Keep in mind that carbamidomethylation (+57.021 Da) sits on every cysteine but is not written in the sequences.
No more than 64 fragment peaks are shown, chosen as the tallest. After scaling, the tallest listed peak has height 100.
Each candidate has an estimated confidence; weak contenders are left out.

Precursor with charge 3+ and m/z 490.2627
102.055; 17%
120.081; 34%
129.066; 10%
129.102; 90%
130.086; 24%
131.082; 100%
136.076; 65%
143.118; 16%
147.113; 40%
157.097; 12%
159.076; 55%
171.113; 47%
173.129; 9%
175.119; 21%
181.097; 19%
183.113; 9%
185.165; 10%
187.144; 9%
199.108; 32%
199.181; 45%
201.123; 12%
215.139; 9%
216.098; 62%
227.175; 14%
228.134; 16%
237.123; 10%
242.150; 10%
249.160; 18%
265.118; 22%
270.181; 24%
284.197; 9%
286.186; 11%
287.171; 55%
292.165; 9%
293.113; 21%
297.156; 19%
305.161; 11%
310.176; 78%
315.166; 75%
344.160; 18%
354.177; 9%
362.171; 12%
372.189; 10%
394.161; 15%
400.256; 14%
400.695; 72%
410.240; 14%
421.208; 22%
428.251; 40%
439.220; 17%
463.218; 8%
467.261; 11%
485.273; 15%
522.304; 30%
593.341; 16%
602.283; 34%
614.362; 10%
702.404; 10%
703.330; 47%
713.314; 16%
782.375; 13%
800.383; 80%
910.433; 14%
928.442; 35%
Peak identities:
- 102.06: Imm-E
- 129.07: int. AG
- 129.10: y1-H2O
- 130.09: y1-NH3
- 131.08: a2
- 136.08: Imm-Y
- 143.12: int. IG-CO
- 147.11: y1
- 157.10: int. GV
- 159.08: b2
- 171.11: int. IG
- 181.10: int. PT-H2O
- 199.11: int. PT
- 199.18: int. II-CO
- 216.10: b3
- 227.18: int. II
- 228.13: int. AGV
- 237.12: int. TY-CO
- 242.15: int. IGA
- 265.12: int. TY
- 270.18: int. GVI
- 284.20: int. IIG
- 287.17: a4
- 292.17: y2-H2O
- 293.11: int. YE
- 297.16: b4-H2O
- 310.18: y2
- 315.17: b4
- 344.16: int. PTY-H2O
- 362.17: int. PTY
- 394.16: int. TYE
- 400.26: a5
- 400.70: y6 2+
- 410.24: b5-H2O
- 421.21: y3-H2O
- 428.25: b5
- 439.22: y3
- 602.28: y4
- 703.33: y5
- 782.38: y6-H2O
- 800.38: y6
- 910.43: y8-H2O
- 928.44: y8
Candidate: SAGVIIGAPTYEYK, probability 0.99
Monoisotopic mass: 1467.7609 Da | Error: +3.6 ppm | Cleavages seen: 11 of 13 | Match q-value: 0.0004 | Neutral mass: 1467.766 Da | Stretches of unproven order: S1-A2, G7-A8

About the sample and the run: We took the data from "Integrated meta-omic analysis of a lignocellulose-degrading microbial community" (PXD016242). Recorded for this sample: organism: SEM1b microbial consortium (Ruminiclostridium thermocellum, Coprothermobacter proteolyticus, Methanothermobacter thermautotrophicus and others); material: cells from culture; medium: spruce cellulose medium; time: 38 h. Protease: trypsin. For these measurements the instrument was Q Exactive and fragmentation was done by HCD.